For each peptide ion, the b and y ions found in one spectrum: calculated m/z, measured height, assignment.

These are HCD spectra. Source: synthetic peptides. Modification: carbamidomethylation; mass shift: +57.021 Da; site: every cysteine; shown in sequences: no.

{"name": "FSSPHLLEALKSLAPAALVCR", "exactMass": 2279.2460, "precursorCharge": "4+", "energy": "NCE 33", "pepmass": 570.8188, "peak_list": {"175.119": [21, "y1"], "217.613": [4, "y3++"], "235.108": [7, "b2"], "274.155": [9, "y4++"], "335.150": [36, "y2"], "393.718": [25, "y7++"], "434.218": [100, "y3"], "531.300": [6, "b15+++"], "547.302": [62, "y4"], "548.295": [19, "b10++"], "556.251": [4, "b5"], "618.339": [75, "y5"], "655.859": [6, "b12++"], "669.336": [10, "b6"], "685.403": [6, "y13++"], "689.376": [37, "y6"], "712.401": [4, "b13++"], "747.919": [21, "b14++"], "782.420": [10, "b7"], "786.429": [40, "y7"], "796.446": [3, "b15++"], "806.466": [6, "y15++"], "831.964": [13, "b16++"], "857.466": [8, "y8"], "867.483": [10, "b17++"], "911.462": [11, "b8"], "982.499": [16, "b9"], "1057.582": [7, "y10"], "1095.583": [19, "b10"]}}

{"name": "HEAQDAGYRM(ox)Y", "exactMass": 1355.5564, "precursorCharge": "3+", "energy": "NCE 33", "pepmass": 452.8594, "peak_list": {"182.081": [16, "y1"], "233.606": [5, "b4++"], "267.109": [48, "b2"], "291.119": [3, "b5++"], "338.146": [27, "b3"], "466.204": [28, "b4"], "485.218": [16, "y3"], "514.731": [5, "b9++"], "581.231": [100, "b5"], "588.249": [2, "b10++"], "648.281": [16, "y4"], "705.302": [59, "y5"], "709.290": [5, "b7"], "776.340": [5, "y6"], "891.367": [4, "y7"]}}

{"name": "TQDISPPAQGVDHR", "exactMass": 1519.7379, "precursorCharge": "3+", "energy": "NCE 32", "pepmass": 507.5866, "peak_list": {"175.119": [8, "y1"], "230.114": [28, "b2"], "292.151": [2, "y5++"], "312.178": [73, "y2"], "345.140": [21, "b3"], "356.180": [2, "y6++"], "391.699": [1, "y7++"], "427.205": [7, "y3"], "440.225": [16, "y8++"], "458.225": [2, "b4"], "488.752": [100, "y9++"], "526.273": [4, "y4"], "532.268": [21, "y10++"], "545.257": [7, "b5"], "583.295": [31, "y5"], "642.309": [7, "b6"], "646.323": [4, "y12++"], "711.353": [15, "y6"], "782.390": [12, "y7"], "810.399": [2, "b8"], "879.443": [32, "y8"], "976.496": [12, "y9"], "1063.528": [5, "y10"]}}

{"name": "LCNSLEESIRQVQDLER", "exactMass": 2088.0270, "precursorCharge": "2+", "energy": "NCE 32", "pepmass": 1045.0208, "peak_list": {"175.119": [52, "y1"], "274.122": [10, "b2"], "304.162": [4, "y2"], "388.165": [3, "b3"], "417.246": [100, "y3"], "475.197": [3, "b4"], "532.273": [5, "y4"], "622.341": [15, "y10++"], "660.331": [10, "y5"], "686.863": [23, "y11++"], "759.400": [4, "y6"], "851.442": [4, "y14++"], "887.458": [12, "y7"], "908.463": [5, "y15++"], "1672.796": [10, "b14"]}}

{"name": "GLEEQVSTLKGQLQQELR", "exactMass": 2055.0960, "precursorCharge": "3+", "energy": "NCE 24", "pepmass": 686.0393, "peak_list": {"171.113": [19, "b2"], "175.119": [2, "y1"], "300.155": [10, "b3"], "337.185": [1, "y5++"], "393.727": [3, "y6++"], "417.246": [2, "y3"], "429.198": [10, "b4"], "545.304": [6, "y4"], "550.315": [13, "y9++"], "557.257": [10, "b5"], "606.857": [10, "y10++"], "635.836": [4, "b12++"], "656.325": [19, "b6"], "657.380": [15, "y11++"], "673.363": [10, "y5"], "692.378": [6, "b13++"], "700.896": [100, "y12++"], "750.431": [60, "y13++"], "786.447": [6, "y6"], "814.460": [33, "y14++"], "878.981": [45, "y15++"], "943.503": [36, "y16++"], "957.489": [2, "b9"], "971.527": [11, "y8"]}}

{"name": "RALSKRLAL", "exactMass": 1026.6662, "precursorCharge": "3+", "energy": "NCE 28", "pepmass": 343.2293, "peak_list": {"132.102": [53, "y1"], "203.139": [13, "y2"], "228.146": [52, "b2"], "278.682": [4, "b5++"], "300.713": [3, "y5++"], "341.230": [43, "b3"], "344.229": [8, "y6++"], "356.732": [85, "b6++"], "413.275": [32, "b7++"], "428.262": [14, "b4"], "448.793": [100, "b8++"], "472.324": [32, "y4"], "556.357": [17, "b5"], "600.419": [23, "y5"], "687.451": [28, "y6"], "800.535": [2, "y7"]}}

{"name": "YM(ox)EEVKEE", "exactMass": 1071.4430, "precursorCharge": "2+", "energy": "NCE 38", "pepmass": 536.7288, "peak_list": {"148.060": [27, "y1"], "311.106": [33, "b2"], "405.198": [100, "y3"], "440.149": [21, "b3"], "504.266": [44, "y4"], "569.191": [12, "b4"], "633.309": [17, "y5"], "762.352": [29, "y6"], "909.387": [19, "y7"]}}

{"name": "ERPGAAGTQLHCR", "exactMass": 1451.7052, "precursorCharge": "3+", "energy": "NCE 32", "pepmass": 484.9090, "peak_list": {"175.119": [32, "y1"], "236.608": [39, "y3++"], "286.151": [27, "b2"], "291.653": [8, "b6++"], "293.150": [15, "y4++"], "335.150": [41, "y2"], "370.688": [20, "b8++"], "440.225": [14, "b4"], "472.209": [100, "y3"], "511.262": [32, "b5"], "582.299": [24, "b6"], "584.288": [29, "y11++"], "585.293": [71, "y4"], "639.321": [44, "b7"], "713.351": [31, "y5"], "740.369": [24, "b8"], "868.427": [36, "b9"]}}

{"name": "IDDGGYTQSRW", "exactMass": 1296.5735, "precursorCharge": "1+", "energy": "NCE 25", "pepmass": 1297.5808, "peak_list": {"448.230": [2, "y3"], "677.337": [2, "y5"], "722.299": [1, "b7"], "840.400": [1, "y6"], "850.358": [2, "b8"], "897.421": [1, "y7"], "954.443": [100, "y8"], "1069.470": [87, "y9"], "1093.491": [9, "b10"], "1184.497": [1, "y10"]}}